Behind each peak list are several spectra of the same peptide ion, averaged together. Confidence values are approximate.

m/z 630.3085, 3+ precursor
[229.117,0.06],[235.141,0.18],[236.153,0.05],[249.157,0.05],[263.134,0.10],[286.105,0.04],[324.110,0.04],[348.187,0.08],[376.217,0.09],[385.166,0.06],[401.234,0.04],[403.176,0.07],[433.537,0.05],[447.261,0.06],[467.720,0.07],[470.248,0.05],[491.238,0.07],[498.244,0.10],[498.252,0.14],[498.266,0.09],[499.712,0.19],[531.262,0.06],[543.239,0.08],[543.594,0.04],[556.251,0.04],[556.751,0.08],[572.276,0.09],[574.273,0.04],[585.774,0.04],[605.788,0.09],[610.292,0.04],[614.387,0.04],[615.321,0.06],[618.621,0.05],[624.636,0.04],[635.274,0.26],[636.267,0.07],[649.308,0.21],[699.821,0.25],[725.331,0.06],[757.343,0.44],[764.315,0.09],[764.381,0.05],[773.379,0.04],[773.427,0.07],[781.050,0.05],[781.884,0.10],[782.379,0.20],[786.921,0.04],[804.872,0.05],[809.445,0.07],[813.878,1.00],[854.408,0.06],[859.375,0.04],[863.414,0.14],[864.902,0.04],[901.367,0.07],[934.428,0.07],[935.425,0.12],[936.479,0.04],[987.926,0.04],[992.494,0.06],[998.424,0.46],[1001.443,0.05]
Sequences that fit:
#1 YVLDTSVLPHEPESM[+15.9949]R (firm, 99%)
Mods: oxidation on M15; Formula: C82H129N21O28S; Calculated mass: 1887.9037 Da; Residues whose order the peaks leave open: P12-R16
Matched peaks:
635.274	y5
764.315	y6
901.367	y7
998.424	y8
499.712	y8^2
556.251	y9^2
605.788	y10^2
649.308	y11^2
699.821	y12^2
757.343	y13^2
813.878	y14^2
863.414	y15^2
263.134	b2
376.217	b3
491.238	b4
934.428	y8-64
467.720	y8-64^2
725.331	y13-64^2
781.884	y14-64^2
804.872	y14-18^2
854.408	y15-18^2
574.273	b5-18
235.141	a2
624.636	parent-17^3
229.117	internal LD
401.234	internal TSVL
403.176	internal DTSV
447.261	internal VLPH
636.267	y5 M+1

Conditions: The sample was taken from Zea mays. Fragmentation type: CID.